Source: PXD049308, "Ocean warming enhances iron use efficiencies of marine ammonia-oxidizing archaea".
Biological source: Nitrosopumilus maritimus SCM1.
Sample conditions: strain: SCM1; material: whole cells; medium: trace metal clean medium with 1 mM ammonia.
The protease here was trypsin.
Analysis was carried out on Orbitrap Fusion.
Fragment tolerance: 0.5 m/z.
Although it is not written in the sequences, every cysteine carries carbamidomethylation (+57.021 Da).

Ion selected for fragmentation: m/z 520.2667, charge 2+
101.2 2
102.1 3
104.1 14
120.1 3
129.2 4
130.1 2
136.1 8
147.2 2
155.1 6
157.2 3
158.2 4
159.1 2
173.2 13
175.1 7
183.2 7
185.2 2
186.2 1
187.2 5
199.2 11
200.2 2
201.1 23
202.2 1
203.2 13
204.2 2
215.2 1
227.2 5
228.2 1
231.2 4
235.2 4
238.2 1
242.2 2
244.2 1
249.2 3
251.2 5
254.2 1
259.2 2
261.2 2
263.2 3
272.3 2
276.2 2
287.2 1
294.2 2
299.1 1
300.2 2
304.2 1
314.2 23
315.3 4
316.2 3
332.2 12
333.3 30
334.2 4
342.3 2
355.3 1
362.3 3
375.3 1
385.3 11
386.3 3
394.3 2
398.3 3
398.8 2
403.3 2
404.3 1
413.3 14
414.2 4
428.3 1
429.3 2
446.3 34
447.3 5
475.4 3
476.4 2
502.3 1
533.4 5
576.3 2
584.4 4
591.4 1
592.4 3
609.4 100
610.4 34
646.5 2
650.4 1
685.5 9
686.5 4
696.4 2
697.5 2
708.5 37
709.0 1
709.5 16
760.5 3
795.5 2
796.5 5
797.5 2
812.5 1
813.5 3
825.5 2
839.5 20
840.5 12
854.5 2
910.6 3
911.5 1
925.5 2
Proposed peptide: EAMVYLGTR
Estimated confidence: 0.99
Alternatives: none close
PTMs: none
Formula: C45H74N12O14S
Precursor error: +2.0 ppm
Matched intensity: 65%
Bonds covered: 7 of 8
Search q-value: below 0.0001
Organism: Nitrosopumilus maritimus
Measured neutral mass: 1038.519 Da
Ions assigned: 102.1 is a1, 104.1 is immonium M, 136.1 is immonium Y, 157.2 is y1-H2O, 158.2 is y1-NH3, 173.2 is a2, 175.1 is y1, 183.2 is b2-H2O, 201.1 is b2, 314.2 is b3-H2O, 332.2 is b3, 333.3 is y3, 413.3 is b4-H2O, 414.2 is b4-H2O 13C, 446.3 is y4, 447.3 is y4 13C, 576.3 is b5-H2O, 592.4 is y5-NH3, 609.4 is y5, 610.4 is y5 13C, 708.5 is y6, 839.5 is y7, 840.5 is y7 13C, 910.6 is y8, 911.5 is y8 13C